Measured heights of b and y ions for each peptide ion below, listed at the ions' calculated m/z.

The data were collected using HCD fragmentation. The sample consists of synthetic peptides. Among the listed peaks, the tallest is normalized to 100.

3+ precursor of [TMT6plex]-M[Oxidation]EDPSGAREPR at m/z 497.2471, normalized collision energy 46
175.119 40.0 = y1
272.172 100.0 = y2
314.680 2.0 = y5^2+
343.191 6.0 = y6^2+
377.206 4.0 = b1
386.707 2.0 = y7^2+
401.214 7.0 = y3
435.233 62.0 = y8^2+
506.248 3.0 = b2
557.268 83.0 = y10^2+
621.275 6.0 = b3
772.406 2.0 = y7

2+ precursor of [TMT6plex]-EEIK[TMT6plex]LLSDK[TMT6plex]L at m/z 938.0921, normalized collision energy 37
359.213 19.0 = b1
488.255 30.0 = b2
489.360 100.0 = y2
536.344 7.0 = b5^2+
601.339 18.0 = b3
604.387 8.0 = y3
637.926 12.0 = y7^2+
691.419 31.0 = y4
693.916 27.0 = b8^2+
694.468 14.0 = y8^2+
758.989 19.0 = y9^2+
804.503 28.0 = y5
872.545 23.0 = b9^2+
917.587 21.0 = y6
958.597 40.0 = b4
1071.681 25.0 = b5
1184.766 22.0 = b6
1271.797 5.0 = b7
1274.845 10.0 = y7
1386.824 52.0 = b8

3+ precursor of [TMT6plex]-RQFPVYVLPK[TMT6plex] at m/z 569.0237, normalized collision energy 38
237.168 19.0 = y2^2+
257.669 3.0 = b2^2+
293.710 2.0 = y3^2+
331.203 5.0 = b3^2+
376.276 20.0 = y1
379.729 15.0 = b4^2+
386.271 2.0 = b1
429.263 26.0 = b5^2+
473.328 100.0 = y2
510.795 59.0 = b6^2+
560.329 34.0 = b7^2+
586.413 14.0 = y3
616.871 10.0 = b8^2+
661.398 2.0 = b3
685.481 4.0 = y4
848.544 3.0 = y5
857.519 5.0 = b5
1020.583 6.0 = b6
1119.651 4.0 = b7
1232.735 1.0 = b8

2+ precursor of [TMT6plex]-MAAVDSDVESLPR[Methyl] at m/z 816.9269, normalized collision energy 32
189.135 24.0 = y1
286.187 26.0 = y2
361.211 81.0 = b1
399.271 8.0 = y3
432.248 63.0 = b2
486.303 57.0 = y4
503.285 68.0 = b3
602.353 48.0 = b4
615.346 8.0 = y5
714.414 80.0 = y6
717.380 100.0 = b5
804.412 8.0 = b6
829.441 9.0 = y7
916.473 81.0 = y8
919.439 96.0 = b7
1018.508 20.0 = b8
1031.500 35.0 = y9
1130.569 26.0 = y10
1147.550 32.0 = b9
1201.606 39.0 = y11
1234.582 24.0 = b10
1272.643 53.0 = y12
1347.666 20.0 = b11
1444.719 3.0 = b12

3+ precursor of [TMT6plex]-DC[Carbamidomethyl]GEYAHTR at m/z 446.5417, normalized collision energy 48
175.119 63.0 = y1
207.116 23.0 = y3^2+
242.635 2.0 = y4^2+
276.167 44.0 = y2
345.197 100.0 = b1
413.226 31.0 = y3
484.263 33.0 = y4
505.228 56.0 = b2
562.249 53.0 = b3
647.326 8.0 = y5
691.292 28.0 = b4
854.355 2.0 = b5